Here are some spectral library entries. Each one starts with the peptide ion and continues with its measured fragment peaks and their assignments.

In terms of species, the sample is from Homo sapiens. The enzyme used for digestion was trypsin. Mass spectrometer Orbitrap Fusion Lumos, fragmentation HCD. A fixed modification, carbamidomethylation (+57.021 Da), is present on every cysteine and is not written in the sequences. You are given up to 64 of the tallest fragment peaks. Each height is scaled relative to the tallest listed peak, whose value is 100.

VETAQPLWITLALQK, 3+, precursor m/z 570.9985
147.113  13 "y1"
159.092  88 "imm(W)"
173.128  47
175.119  11
178.195  13
183.149  22 "int PL-CO"
187.144  12 "int IT-CO"
199.181  9
201.123  55 "a2"
211.144  15 "int PL"
212.103  14
215.139  20 "int IT"
217.135  16
227.102  9
229.118  32 "b2"
242.150  10 "int LQ"
245.130  17
257.161  13 "y2-H2O"
258.145  9 "y2-NH3"
265.134  11
272.175  24
275.172  17 "y2"
286.178  11 "int TLA"
298.139  12
301.151  17 "int TAQ"
313.191  12
327.131  44
330.166  10 "b3"
345.153  11
357.177  10
358.217  9
359.219  14
383.197  10 "b4-H2O"
387.134  9
388.257  21 "y3"
397.224  15 "int PLW"
399.262  15 "int ITLA"
400.230  35
401.224  16
440.216  24
458.172  40
458.291  9
459.294  30 "y4"
511.255  17 "b5-H2O"
513.315  15
529.263  60 "b5"
543.262  18
573.382  11
626.319  23 "b6"
628.344  17
673.426  100 "y6"
697.360  14
721.388  10 "b7-H2O"
725.413  14
739.399  31 "b7"
781.957  12
786.510  73 "y7"
828.454  11
829.462  12
833.452  12
837.477  10
925.482  20 "b8"
972.590  79 "y8"
1182.727  16 "y10"
Assignment confidence: secure

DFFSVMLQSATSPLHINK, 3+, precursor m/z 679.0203
159.092  5
169.133  4
173.128  6
175.086  6
175.119  9
178.218  23
183.150  5
187.108  6 "int SV"
200.139  4 "int IN-CO"
201.124  8
215.139  5
217.098  4
217.137  8
228.134  6 "int IN"
229.118  4
231.116  5 "int VM"
235.108  100 "a2"
242.150  11 "int LQ"
261.157  11 "y2"
263.103  30 "b2"
284.163  4
288.204  34
316.166  9 "int FSV-H2O"
318.149  9 "int SVM"
334.180  6 "int FSV"
346.210  4
374.241  6 "y3"
405.741  6
410.175  6 "b3"
452.225  5
479.197  11 "b4-H2O"
511.302  9 "y4"
534.308  4 "y10²⁺"
565.314  6
578.267  4 "b5-H2O"
582.837  6
589.323  8 "y11-H2O²⁺"
589.820  9 "y11-NH3²⁺"
598.331  7 "y11²⁺"
650.367  4
651.358  4
654.873  8 "y12²⁺"
662.339  4
720.396  12 "y13²⁺"
720.888  5
721.439  16 "y6"
769.920  4 "y14²⁺"
770.424  6 "y14²⁺ iso1"
807.438  4
808.474  12 "y7"
810.479  8
813.439  11 "y15²⁺"
886.982  10 "y16²⁺"
909.521  21 "y8"
961.506  5
970.562  7
980.561  17 "y9"
1020.619  9
1050.569  4 "y10-NH3"
1067.596  38 "y10"
1177.637  4 "y11-H2O"
1178.633  12 "y11-NH3"
1195.650  16 "y11"
1308.738  13 "y12"
Assignment confidence: probable